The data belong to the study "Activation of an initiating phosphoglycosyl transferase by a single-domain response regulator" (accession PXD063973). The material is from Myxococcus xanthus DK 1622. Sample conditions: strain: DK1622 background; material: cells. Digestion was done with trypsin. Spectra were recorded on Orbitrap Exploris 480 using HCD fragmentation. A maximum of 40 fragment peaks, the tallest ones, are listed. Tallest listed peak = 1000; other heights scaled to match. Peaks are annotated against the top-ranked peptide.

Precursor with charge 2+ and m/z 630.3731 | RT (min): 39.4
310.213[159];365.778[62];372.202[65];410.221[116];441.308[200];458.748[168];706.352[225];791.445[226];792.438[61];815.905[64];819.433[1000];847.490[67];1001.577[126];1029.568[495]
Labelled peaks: 441.308 -> y4, 706.352 -> b6, 819.433 -> b7, 410.221 -> b7++, 458.748 -> b8++, 1029.568 -> b9, 791.445 -> a7, 1001.577 -> a9, 310.213 -> int(PLV)
Sequence: ERGYSIIPLVL, probability 0.80
Measured neutral mass: 1258.732 Da